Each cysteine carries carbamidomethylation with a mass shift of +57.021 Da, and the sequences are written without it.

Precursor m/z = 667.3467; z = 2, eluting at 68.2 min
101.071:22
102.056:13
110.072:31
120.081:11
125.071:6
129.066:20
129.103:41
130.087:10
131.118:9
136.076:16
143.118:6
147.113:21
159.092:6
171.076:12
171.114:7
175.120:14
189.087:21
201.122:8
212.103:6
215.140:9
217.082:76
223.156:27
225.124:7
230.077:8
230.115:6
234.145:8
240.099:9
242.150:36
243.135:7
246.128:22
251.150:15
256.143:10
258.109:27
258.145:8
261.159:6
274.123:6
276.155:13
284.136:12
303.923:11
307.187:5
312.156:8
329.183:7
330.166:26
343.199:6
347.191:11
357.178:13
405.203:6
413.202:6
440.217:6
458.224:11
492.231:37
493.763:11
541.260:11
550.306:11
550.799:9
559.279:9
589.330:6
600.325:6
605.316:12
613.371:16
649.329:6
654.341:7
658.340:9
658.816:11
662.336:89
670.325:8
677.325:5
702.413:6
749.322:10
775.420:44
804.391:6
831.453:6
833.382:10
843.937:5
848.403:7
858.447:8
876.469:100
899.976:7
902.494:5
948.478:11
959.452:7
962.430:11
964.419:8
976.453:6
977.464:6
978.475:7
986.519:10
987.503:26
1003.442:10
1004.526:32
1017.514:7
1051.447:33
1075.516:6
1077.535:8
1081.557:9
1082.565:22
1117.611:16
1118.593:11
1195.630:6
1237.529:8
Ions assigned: 147.113 [y1 +K]; 276.155 [y2 +E]; 405.203 [y3 +E]; 492.231 [y4 +S]; 605.316 [y5 +L]; 662.336 [y6 +G]; 775.420 [y7 +L]; 876.469 [y8 +T]; 1004.526 [y9 +Q]; 1117.611 [y10 +L]; 217.082 [b2 +TD]; 330.166 [b3 +L]; 458.224 [b4 +Q]; 559.279 [b5 +T]; 129.103 [y1-H2O]; 130.087 [y1-NH3]; 258.145 [y2-H2O]; 986.519 [y9-H2O]; 987.503 [y9-NH3]; 493.763 [y9-H2O++]; 550.306 [y10-H2O++]; 550.799 [y10-NH3++]; 312.156 [b3-H2O]; 440.217 [b4-H2O]; 541.260 [b5-H2O]; 654.341 [b6-H2O]; 189.087 [a2]; 658.340 [precursor-H2O++]; 143.118 [LG-CO internal]; 171.114 [LG internal]; 201.122 [LS internal]; 212.103 [QT-H2O internal]; 215.140 [TL internal]; 230.115 [QT internal]; 242.150 [LQ internal]; 343.199 [LQT internal]; 357.178 [DLQ internal]; 101.071 [imm. Q]; 102.056 [imm. E]
Assignment: TDLQTLGLSEEK, almost certain
Formula: C56H96N14O23
Calculated mass: 1332.6773 Da
Residues the ladder does not order: T1-D2

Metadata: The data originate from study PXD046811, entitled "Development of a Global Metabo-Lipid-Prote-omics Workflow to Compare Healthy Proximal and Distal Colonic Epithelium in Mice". The sample was obtained from Mus musculus. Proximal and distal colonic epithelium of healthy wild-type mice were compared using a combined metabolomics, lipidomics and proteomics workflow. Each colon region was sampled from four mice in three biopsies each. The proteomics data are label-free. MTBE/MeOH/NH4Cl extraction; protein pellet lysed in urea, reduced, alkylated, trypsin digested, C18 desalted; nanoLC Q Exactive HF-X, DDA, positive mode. Recorded for this sample: genotype: wild type; health: healthy. Cleavage enzyme: trypsin. Instrument used: Q Exactive HF-X. Fragmentation used: HCD.